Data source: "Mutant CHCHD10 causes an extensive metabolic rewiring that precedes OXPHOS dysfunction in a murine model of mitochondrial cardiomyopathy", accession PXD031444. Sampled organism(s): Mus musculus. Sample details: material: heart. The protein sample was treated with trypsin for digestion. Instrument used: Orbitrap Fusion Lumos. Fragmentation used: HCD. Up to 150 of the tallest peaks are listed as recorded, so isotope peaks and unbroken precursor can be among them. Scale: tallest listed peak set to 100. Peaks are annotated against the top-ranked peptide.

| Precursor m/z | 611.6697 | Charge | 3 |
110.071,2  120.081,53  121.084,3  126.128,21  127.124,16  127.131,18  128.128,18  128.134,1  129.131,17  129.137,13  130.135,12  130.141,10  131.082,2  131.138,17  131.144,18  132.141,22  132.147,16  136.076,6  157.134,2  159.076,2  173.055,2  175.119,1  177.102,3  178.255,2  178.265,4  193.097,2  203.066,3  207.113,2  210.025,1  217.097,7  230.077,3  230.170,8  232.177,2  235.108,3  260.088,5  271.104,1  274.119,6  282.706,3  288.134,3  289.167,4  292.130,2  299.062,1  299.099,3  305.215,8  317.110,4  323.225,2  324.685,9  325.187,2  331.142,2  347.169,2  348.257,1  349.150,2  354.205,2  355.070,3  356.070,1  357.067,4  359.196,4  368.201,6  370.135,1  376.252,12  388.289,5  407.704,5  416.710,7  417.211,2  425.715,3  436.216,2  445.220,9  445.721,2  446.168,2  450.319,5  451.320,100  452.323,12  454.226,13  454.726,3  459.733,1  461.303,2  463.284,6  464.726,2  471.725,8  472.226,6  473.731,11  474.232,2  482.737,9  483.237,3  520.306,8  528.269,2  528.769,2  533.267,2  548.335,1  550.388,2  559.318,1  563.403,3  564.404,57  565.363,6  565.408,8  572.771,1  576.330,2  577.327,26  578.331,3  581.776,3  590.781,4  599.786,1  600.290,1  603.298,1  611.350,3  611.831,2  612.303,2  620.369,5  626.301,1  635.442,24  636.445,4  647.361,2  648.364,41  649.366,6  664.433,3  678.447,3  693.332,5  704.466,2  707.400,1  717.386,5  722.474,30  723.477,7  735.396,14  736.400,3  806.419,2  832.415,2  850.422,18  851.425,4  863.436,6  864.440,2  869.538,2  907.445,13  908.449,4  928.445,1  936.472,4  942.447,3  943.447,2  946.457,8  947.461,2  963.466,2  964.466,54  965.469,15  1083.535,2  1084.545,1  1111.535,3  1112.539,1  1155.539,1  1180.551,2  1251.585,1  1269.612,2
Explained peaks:
m/z 120.081: immonium F
m/z 121.084: immonium F isotope
m/z 126.128: reporter ion
m/z 127.124: reporter ion
m/z 127.131: reporter ion
m/z 128.128: reporter ion
m/z 128.134: reporter ion
m/z 129.131: reporter ion
m/z 129.137: reporter ion
m/z 130.135: reporter ion
m/z 130.141: reporter ion
m/z 131.082: internal-AS-CO
m/z 131.138: reporter ion
m/z 131.144: reporter ion
m/z 132.141: reporter ion
m/z 132.147: reporter ion
m/z 159.076: internal-AS
m/z 173.055: internal-DG
m/z 203.066: internal-SD
m/z 207.113: internal-FS-CO
m/z 217.097: internal-FS-H2O
m/z 230.077: internal-DGG
m/z 235.108: internal-FS
m/z 260.088: internal-SDG
m/z 274.119: internal-GFS-H2O
m/z 282.706: y2++
m/z 292.130: internal-GFS
m/z 305.215: intact tag
m/z 317.110: internal-SDGG
m/z 348.257: a1+
m/z 349.150: internal-GGFS
m/z 376.252: b1+
m/z 451.320: y1+
m/z 452.323: y1+ isotope
m/z 463.284: b2+
m/z 520.306: b3+
m/z 559.318: b4-H2O+
m/z 564.404: y2+
m/z 565.408: y2+ isotope
m/z 577.327: b4+
m/z 578.331: b4+ isotope
m/z 620.369: a5+
m/z 635.442: y3+
m/z 636.445: y3+ isotope
m/z 648.364: b5+
m/z 649.366: b5+ isotope
m/z 704.466: y4-H2O+
m/z 707.400: a6+
m/z 717.386: b6-H2O+
m/z 722.474: y4+
m/z 723.477: y4+ isotope
m/z 735.396: b6+
m/z 736.400: b6+ isotope
m/z 832.415: b7-H2O+
m/z 850.422: b7+
m/z 851.425: b7+ isotope
m/z 869.538: y5+
m/z 907.445: b8+
m/z 908.449: b8+ isotope
m/z 936.472: a9+
m/z 946.457: b9-H2O+
m/z 947.461: b9-H2O+ isotope
m/z 964.466: b9+
m/z 965.469: b9+ isotope
m/z 1083.535: a10+
m/z 1084.545: a10+ isotope
m/z 1111.535: b10+
m/z 1112.539: b10+ isotope
m/z 1180.551: b11-H2O+
m/z 1251.585: b12-H2O+
m/z 1269.612: b12+
Call: (tmtpro)-ASGGASDGGFSAIK(tmtpro), confident
Theoretical neutral mass: 1831.9925 Da | Precursor error: -2.9 ppm | Share of listed intensity explained: 76% | Backbone bonds with an ion: 13 of 13 | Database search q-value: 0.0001 | Species: Mus musculus | Stretches of unproven order: none